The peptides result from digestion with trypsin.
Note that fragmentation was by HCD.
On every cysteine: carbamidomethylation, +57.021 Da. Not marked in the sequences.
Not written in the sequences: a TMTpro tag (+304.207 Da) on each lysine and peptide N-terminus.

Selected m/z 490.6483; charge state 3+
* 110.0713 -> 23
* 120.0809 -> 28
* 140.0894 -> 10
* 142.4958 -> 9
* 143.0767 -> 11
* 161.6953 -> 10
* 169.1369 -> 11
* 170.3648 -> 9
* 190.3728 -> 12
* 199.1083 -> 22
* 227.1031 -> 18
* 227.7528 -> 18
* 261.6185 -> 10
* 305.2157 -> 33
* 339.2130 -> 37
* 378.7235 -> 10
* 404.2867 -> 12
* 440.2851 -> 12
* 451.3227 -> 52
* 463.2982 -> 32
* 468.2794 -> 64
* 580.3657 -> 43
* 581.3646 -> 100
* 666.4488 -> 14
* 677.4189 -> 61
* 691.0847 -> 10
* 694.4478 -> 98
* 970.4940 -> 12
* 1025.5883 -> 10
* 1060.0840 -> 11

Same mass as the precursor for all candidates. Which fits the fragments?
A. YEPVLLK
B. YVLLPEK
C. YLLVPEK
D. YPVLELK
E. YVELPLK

Result: C, YLLVPEK. b and y ions matched: 2 for A, 5 for B, 7 for C, 2 for D and 2 for E.

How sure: secure
What each peak is: y1 = 451.3227, y2 = 580.3657, y3 = 677.4189, y3^2 = 339.2130, b1 = 468.2794, b2 = 581.3646, b3 = 694.4478, a1 = 440.2851, a3 = 666.4488, PE-CO internal = 199.1083, PE internal = 227.1031, cleaved tag = 305.2157